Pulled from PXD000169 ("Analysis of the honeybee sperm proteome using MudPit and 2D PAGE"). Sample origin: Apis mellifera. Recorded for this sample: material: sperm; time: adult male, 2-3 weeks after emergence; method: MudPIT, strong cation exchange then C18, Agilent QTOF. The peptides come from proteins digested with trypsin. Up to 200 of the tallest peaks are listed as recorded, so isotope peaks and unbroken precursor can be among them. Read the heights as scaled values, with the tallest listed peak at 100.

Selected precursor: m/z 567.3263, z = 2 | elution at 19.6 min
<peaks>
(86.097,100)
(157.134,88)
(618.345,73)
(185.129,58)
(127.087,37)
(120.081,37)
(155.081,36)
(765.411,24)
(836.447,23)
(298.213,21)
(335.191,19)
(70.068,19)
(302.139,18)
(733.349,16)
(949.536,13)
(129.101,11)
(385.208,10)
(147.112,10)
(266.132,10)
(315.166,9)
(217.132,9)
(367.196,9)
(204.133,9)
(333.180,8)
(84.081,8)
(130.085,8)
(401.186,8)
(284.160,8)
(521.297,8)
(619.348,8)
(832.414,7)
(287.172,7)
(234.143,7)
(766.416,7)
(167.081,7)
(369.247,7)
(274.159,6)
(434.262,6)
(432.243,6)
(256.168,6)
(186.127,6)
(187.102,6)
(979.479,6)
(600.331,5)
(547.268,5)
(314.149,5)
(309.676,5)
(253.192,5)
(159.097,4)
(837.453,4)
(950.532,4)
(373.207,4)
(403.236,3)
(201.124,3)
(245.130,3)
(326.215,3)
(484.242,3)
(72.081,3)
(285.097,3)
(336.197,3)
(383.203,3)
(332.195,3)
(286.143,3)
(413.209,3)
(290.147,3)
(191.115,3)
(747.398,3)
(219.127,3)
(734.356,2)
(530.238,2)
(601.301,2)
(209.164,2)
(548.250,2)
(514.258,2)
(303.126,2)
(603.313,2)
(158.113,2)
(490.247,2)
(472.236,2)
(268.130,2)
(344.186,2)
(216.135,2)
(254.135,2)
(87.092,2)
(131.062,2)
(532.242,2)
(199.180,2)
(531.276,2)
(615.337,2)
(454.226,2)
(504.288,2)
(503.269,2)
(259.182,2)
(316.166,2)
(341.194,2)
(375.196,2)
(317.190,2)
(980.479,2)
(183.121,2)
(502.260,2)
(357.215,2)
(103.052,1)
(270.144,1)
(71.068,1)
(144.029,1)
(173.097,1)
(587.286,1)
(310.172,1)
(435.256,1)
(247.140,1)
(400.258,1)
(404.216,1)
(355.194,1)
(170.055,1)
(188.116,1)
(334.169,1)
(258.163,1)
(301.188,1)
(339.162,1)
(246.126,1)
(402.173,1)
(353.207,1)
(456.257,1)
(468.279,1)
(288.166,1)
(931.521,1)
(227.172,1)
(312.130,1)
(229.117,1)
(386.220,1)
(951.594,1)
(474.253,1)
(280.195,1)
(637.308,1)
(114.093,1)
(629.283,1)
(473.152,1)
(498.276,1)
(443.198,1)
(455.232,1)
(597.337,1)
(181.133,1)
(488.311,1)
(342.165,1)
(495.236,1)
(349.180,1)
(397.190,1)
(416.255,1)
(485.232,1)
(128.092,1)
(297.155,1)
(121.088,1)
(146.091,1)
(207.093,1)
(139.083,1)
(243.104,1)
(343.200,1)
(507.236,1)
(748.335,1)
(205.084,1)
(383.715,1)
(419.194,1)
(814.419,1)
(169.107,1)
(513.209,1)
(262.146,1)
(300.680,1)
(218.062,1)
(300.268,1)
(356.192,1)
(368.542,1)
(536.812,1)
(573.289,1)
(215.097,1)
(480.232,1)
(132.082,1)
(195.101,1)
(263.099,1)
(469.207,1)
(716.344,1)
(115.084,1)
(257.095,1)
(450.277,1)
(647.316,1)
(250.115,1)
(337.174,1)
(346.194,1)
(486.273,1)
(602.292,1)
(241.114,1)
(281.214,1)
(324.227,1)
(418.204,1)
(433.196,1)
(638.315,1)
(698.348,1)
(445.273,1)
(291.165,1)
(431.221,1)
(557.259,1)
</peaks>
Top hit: AIIAFPSVTSK [good]
Elemental formula: C53H88N12O15 | Theoretical neutral mass: 1132.6492 Da | Matched intensity: 61% | Bonds covered: 9 of 10 | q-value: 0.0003 | Order not shown by the fragments: A1-I2
Ion assignments: 70.068 [immonium P], 72.081 [immonium V], 84.081 [immonium K-NH3], 86.097 [immonium L/I], 120.081 [immonium F], 129.101 [y1-H2O], 130.085 [y1-NH3], 147.112 [y1], 157.134 [a2], 185.129 [b2], 199.180 [internal II-CO], 201.124 [internal VT], 216.135 [y2-H2O], 217.132 [internal FP-CO], 227.172 [internal II], 234.143 [y2], 245.130 [internal FP], 280.195 [b3-H2O], 284.160 [internal PSV], 298.213 [b3], 309.676 [y6(2+)], 310.172 [y6(2+)+i], 316.166 [internal AFP], 332.195 [internal IAF], 335.191 [y3], 336.197 [y3+i], 369.247 [b4], 383.203 [y7(2+)], 385.208 [internal PSVT], 416.255 [y4-H2O], 431.221 [internal FPSV], 434.262 [y4], 445.273 [internal IIAF], 472.236 [internal PSVTS], 503.269 [y5-H2O], 521.297 [y5], 600.331 [y6-H2O], 618.345 [y6], 619.348 [y6+i], 747.398 [y7-H2O], 765.411 [y7], 766.416 [y7+i], 836.447 [y8], 837.453 [y8+i], 931.521 [y9-H2O], 949.536 [y9], 950.532 [y9+i]